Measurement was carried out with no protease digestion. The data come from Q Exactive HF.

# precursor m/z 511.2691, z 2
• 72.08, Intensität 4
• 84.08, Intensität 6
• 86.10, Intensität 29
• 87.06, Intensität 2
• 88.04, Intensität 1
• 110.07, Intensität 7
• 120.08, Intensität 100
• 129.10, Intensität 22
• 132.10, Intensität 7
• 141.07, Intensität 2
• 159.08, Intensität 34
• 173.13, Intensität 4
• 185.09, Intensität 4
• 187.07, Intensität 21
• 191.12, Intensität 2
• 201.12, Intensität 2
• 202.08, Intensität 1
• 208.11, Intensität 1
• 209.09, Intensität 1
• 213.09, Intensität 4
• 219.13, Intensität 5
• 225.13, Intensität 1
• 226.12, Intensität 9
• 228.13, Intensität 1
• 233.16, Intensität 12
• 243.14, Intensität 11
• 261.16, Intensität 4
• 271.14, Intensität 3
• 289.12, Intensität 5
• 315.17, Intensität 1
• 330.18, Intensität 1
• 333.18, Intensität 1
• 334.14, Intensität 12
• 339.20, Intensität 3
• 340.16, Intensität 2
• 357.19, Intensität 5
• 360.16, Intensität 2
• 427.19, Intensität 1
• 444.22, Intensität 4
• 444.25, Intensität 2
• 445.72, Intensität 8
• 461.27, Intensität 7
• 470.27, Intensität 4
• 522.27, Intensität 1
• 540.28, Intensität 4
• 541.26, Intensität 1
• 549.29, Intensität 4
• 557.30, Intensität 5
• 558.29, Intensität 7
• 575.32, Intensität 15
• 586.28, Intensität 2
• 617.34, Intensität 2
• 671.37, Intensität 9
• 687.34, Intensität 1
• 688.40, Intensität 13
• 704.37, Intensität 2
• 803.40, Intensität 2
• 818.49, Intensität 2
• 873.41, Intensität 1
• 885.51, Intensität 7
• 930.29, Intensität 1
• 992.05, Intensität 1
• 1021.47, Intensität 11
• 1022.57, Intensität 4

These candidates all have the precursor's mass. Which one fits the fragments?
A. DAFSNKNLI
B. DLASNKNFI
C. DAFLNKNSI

Answer: C

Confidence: very high, 99%
Fragment ions: y1 at 132.10 | y2 at 219.13 | y3 at 333.18 | y4 at 461.27 | y5 at 575.32 | y6 at 688.40 | b2 at 187.07 | b3 at 334.14 | b7 at 803.40 | b8++ at 445.72 | y2-H2O at 201.12 | y3-H2O at 315.17 | y4-NH3 at 444.25 | y5-H2O at 557.30 | y5-NH3 at 558.29 | y6-NH3 at 671.37 | b8-NH3 at 873.41 | a1 at 88.04 | a2 at 159.08 | int NS at 202.08 | int LN at 228.13 | int FL-CO at 233.16 | int NK at 243.14 | int FL at 261.16 | int KNS at 330.18 | int NKN at 357.19 | int NKNS at 444.22 | int LNKN at 470.27 | imm K-NH3 at 84.08 | imm L/I at 86.10 | imm N at 87.06 | imm F at 120.08